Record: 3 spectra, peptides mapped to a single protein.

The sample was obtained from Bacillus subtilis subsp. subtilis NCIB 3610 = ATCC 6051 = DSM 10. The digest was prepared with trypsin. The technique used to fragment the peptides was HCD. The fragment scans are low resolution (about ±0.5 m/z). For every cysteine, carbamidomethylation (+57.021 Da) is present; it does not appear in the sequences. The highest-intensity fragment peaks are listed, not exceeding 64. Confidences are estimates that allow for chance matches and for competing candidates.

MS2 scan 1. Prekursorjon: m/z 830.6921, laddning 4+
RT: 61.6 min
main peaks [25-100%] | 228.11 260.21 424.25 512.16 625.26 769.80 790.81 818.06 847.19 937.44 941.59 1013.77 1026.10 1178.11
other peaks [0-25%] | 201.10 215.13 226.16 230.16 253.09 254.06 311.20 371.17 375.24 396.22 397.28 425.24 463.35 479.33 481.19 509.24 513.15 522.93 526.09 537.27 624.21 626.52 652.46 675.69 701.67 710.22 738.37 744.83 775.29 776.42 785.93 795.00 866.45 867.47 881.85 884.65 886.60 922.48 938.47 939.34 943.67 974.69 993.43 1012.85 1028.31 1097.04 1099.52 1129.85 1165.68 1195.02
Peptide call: GSTPGVGLISPPPHHDIYSIEDLAQLIHDLK
Chance of being right: 99%
Fragment ions:
| m/z | ion |
|---|---|
| 260.21 | y2 |
| 375.24 | y3 |
| 512.16 | y4 |
| 625.26 | y5 |
| 738.37 | y6 |
| 866.45 | y7 |
| 937.44 | y8 |
| 1165.68 | y10 |
| 943.67 | y16^2+ |
| 818.06 | y21^3+ |
| 993.43 | y27^3+ |
| 775.29 | b16^2+ |
| 1013.77 | b20^2+ |
| 481.19 | b6-H2O |
| 513.15 | y4 isotope |
| 938.47 | y8 isotope |

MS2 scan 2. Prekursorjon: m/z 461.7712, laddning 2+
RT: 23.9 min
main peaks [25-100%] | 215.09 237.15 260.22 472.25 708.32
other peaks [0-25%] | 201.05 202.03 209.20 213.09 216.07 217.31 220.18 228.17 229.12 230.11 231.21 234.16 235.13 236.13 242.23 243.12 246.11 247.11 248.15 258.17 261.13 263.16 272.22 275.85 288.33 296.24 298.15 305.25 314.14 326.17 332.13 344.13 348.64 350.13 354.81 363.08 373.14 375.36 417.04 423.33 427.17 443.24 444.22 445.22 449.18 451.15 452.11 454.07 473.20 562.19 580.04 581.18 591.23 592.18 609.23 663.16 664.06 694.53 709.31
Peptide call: TIVHPDLK
Chance of being right: 99%
Fragment ions:
| m/z | ion |
|---|---|
| 260.22 | y2 |
| 472.25 | y4 |
| 609.23 | y5 |
| 305.25 | y5^2+ |
| 708.32 | y6 |
| 354.81 | y6^2+ |
| 215.09 | b2 |
| 314.14 | b3 |
| 451.15 | b4 |
| 591.23 | y5-H2O |
| 452.11 | b4 isotope |
| 473.20 | y4 isotope |
| 709.31 | y6 isotope |

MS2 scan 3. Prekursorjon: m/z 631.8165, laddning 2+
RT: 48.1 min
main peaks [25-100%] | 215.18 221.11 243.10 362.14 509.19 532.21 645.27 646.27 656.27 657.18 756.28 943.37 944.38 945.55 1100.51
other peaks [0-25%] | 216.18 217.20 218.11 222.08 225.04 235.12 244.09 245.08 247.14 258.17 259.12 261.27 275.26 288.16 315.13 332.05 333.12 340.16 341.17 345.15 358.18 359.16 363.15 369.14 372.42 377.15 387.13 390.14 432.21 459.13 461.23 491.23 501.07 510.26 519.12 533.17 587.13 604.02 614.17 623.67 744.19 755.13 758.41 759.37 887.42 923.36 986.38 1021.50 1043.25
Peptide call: YGVGMVFFSQK
Chance of being right: 99%
Fragment ions:
| m/z | ion |
|---|---|
| 275.26 | y2 |
| 362.14 | y3 |
| 509.19 | y4 |
| 656.27 | y5 |
| 943.37 | y8 |
| 221.11 | b2 |
| 377.15 | b4 |
| 345.15 | y3-NH3 |
| 491.23 | y4-H2O |

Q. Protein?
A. Glutamate synthase [NADPH] large chain (gltA, P39812).